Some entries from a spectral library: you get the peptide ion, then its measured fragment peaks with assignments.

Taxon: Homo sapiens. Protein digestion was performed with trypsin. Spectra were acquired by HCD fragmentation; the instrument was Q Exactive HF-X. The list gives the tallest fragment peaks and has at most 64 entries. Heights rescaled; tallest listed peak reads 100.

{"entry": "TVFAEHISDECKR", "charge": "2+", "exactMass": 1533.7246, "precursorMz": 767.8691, "mz_array": [110.071, 120.081, 127.089, 129.102, 130.086, 136.075, 140.525, 147.113, 155.081, 156.622, 156.650, 156.920, 172.071, 173.128, 175.119, 175.845, 201.123, 221.564, 225.493, 225.582, 226.155, 241.080, 254.149, 259.311, 267.106, 300.170, 300.313, 300.741, 303.211, 348.190, 406.221, 419.227, 494.234, 535.265, 558.762, 594.273, 650.296, 667.810, 685.329, 693.668, 719.383, 737.325, 758.860, 759.367, 761.371, 792.638, 792.926, 797.406, 797.889, 798.404, 850.407, 861.929, 945.470, 987.474, 988.462, 1030.478, 1039.500, 1040.003, 1040.492, 1116.511, 1187.548, 1334.616, 1409.343, 1410.758], "intensity_array": [44, 37, 11, 100, 11, 21, 11, 15, 48, 11, 10, 11, 30, 80, 62, 10, 70, 28, 10, 11, 10, 10, 15, 11, 15, 11, 10, 12, 10, 24, 12, 14, 33, 29, 12, 29, 13, 86, 22, 14, 15, 76, 22, 23, 14, 9, 11, 10, 16, 25, 63, 16, 13, 53, 22, 9, 13, 22, 17, 33, 26, 22, 11, 13], "annotation": ["imm(H)", "imm(F)", "", "", "", "", "", "", "", "", "", "", "", "a2", "y1", "", "b2", "", "", "", "", "", "", "", "int(EH)", "", "", "", "y2", "b3", "y3", "b4", "y8(2+)", "y4", "y9(2+)", "y10(2+)", "y5", "y11(2+)", "b6", "", "", "y6", "precursor-18(2+)", "precursor-17(2+)", "", "", "", "", "", "b7", "y7", "", "", "y8", "", "", "", "", "", "y9", "y10", "y11", "", ""]}
Posterior probability: 99%

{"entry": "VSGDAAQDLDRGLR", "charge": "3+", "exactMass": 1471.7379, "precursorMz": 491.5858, "mz_array": [102.055, 110.072, 112.087, 115.086, 120.081, 120.091, 127.077, 129.102, 130.086, 136.075, 141.102, 143.118, 145.060, 147.112, 158.092, 159.113, 169.097, 173.128, 175.119, 183.112, 187.107, 200.139, 201.122, 203.102, 220.773, 228.133, 231.097, 233.164, 244.092, 251.166, 260.086, 274.187, 288.204, 331.122, 345.222, 365.221, 416.091, 455.738, 486.762, 498.230, 501.322, 508.755, 522.282, 549.792, 557.802, 561.299, 565.302, 566.975, 578.059, 578.311, 578.561, 611.316, 615.316, 621.845, 629.370, 643.825, 672.859, 673.360, 678.337, 687.340, 692.335, 701.357, 757.431, 880.500], "intensity_array": [6, 17, 6, 4, 85, 4, 4, 25, 8, 23, 8, 4, 4, 10, 4, 40, 6, 5, 36, 4, 25, 26, 5, 7, 7, 5, 7, 5, 6, 5, 6, 7, 4, 4, 9, 16, 5, 5, 6, 5, 9, 4, 10, 5, 41, 5, 11, 44, 7, 11, 8, 12, 9, 12, 8, 61, 4, 4, 9, 100, 4, 6, 21, 5], "annotation": ["", "", "imm(R-17)", "", "", "", "", "", "", "", "", "", "int(SG)", "", "y1-17", "a2", "b2-18", "", "y1", "", "b2", "", "", "", "", "", "", "", "int(QD)", "y4(2+)", "int(SGD)", "", "y2", "int(SGDA)", "y3", "y6(2+)", "", "", "y8(2+)", "", "y4", "", "y9(2+)", "", "y10(2+)", "", "", "", "", "", "", "", "y11(2+)", "", "", "y12(2+)", "", "", "y13-18(2+)", "y13(2+)", "", "", "", ""]}
Posterior probability: 99%